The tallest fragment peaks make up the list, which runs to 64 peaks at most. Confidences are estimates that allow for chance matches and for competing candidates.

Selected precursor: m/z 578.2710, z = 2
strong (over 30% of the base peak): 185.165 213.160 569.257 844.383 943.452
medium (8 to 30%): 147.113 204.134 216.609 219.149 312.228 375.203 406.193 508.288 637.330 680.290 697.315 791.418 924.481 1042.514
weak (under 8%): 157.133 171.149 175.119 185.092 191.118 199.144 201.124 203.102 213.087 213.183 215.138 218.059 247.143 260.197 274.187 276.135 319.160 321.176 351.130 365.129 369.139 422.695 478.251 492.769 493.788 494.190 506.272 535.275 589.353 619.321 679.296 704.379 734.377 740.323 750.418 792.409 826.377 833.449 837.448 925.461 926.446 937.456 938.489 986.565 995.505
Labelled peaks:
147.113: y1
218.059: b2
260.197: y2
365.129: b3
589.353: y5
704.379: y6
791.418: y7
938.489: y8
995.505: y9
Interpretation: C(+57.02)GFSDSELLK, good
Calculated mass: 1154.5278 Da
Mass error: -0.3 ppm
Bonds covered: 7 of 9
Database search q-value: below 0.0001
Protein: Deoxynucleoside triphosphate triphosphohydrolase SAMHD1 (SAMHD1, Q0VCA5)
Residues: 57-66
Taxon: Bos taurus
Precursor neutral mass: 1154.527 Da
Order not shown by the fragments: S6-L8

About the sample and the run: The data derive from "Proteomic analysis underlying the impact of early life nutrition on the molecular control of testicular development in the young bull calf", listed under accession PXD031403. Organism(s): Bos taurus. The sample: material: testes parenchyma. Proteolysis was carried out with trypsin. Precursors were fragmented using HCD; instrument: Q Exactive.